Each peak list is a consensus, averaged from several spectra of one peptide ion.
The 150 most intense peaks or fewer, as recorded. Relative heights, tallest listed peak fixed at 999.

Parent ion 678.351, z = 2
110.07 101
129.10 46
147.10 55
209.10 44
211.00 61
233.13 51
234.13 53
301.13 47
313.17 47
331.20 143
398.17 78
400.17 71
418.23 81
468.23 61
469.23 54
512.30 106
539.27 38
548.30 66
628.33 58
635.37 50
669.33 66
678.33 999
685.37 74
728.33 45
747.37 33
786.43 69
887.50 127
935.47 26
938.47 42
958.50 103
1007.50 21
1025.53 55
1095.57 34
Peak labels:
147.10 y1
234.13 y2
331.20 y3
418.23 y4
628.33 y6
685.37 y7
786.43 y8
887.50 y9
958.50 y10
1095.57 y11
548.30 y11^2
398.17 b3
728.33 b7
938.47 b9
1025.53 b10
129.10 y1-18
539.27 y11-18^2
1007.50 b10-18
233.13 a2
669.33 p-18^2
110.07 immonium H
Rank 1: PYHATTGPLSPSK
Reliability: confident, 99%
Molecular formula: C61H94N16O19
Calculated mass: 1354.6881 Da
Share of listed intensity explained: 47%
Order not shown by the fragments: P1-Y2, P8-L9

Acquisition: The sample analysed here came from Rattus norvegicus. The experiment used CID for fragmentation. Fragment tolerance: 0.5 m/z.